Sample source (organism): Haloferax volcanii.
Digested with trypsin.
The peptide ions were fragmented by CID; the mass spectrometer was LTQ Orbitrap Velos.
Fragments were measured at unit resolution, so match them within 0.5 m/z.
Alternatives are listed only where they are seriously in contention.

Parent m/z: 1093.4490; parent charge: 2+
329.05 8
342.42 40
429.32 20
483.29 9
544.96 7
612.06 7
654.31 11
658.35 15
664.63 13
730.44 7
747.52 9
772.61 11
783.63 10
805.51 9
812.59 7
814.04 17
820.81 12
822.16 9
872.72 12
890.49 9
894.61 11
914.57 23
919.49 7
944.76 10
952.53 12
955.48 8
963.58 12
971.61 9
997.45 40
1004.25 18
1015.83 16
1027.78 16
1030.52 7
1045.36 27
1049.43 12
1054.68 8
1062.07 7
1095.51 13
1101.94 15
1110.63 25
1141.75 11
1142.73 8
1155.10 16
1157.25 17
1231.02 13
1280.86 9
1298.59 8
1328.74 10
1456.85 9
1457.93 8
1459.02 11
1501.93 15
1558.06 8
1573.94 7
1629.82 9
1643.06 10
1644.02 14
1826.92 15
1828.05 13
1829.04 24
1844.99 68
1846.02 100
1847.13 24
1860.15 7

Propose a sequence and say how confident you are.
SQIGYHPQDDGEEWDSPPE
Confidence in the match: confident

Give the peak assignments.
* 342.42 = y3
* 429.32 = y4
* 658.35 = a6
* 664.63 = b12++
* 730.44 = y6
* 783.63 = b7
* 822.16 = b14++
* 894.61 = b8-NH3
* 971.61 = b17++ or y8-NH3
* 1045.36 = y9
* 1141.75 = b10
* 1142.73 = b10 isotope
* 1456.85 = b13
* 1457.93 = b13 isotope
* 1643.06 = b14
* 1826.92 = b16-H2O
* 1828.05 = b16-H2O isotope
* 1844.99 = b16

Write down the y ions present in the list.
y3, y4, y6 and y9.

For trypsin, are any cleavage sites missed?
None were missed.